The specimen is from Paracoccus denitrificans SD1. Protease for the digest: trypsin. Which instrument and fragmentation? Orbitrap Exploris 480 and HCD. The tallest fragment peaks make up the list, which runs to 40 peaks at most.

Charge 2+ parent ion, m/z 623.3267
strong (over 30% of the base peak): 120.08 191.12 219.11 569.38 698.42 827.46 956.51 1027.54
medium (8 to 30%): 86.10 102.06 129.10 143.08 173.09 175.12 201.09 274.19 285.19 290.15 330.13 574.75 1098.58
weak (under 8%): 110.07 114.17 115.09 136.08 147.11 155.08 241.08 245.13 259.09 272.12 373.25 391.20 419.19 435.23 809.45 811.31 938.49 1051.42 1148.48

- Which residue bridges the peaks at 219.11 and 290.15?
  Here the gap is 71.04, a match for alanine (A) with its residue mass of 71.04.

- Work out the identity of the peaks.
  * 175.12 = y1
* 274.19 = y2
* 373.25 = y3
* 569.38 = y5
* 285.19 = y5 2+
* 698.42 = y6
* 827.46 = y7
* 956.51 = y8
* 1027.54 = y9
* 1098.58 = y10
* 219.11 = b2
* 290.15 = b3
* 419.19 = b4
* 809.45 = y7-H2O
* 938.49 = y8-H2O
* 191.12 = a2
* 391.20 = a4
* 115.09 = AA-CO internal
* 143.08 = AA internal
* 173.09 = AE-CO internal
* 201.09 = AE internal
* 241.08 = EE-H2O internal
* 259.09 = EE internal
* 272.12 = AAE internal
* 330.13 = AEE internal
* 102.06 = imm. E
* 120.08 = imm. F

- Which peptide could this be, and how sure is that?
  FAAEEEPVVVR
Assignment confidence: almost certain, 99%
Lower-ranked matches: none

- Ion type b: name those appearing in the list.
  b2, b3 and b4.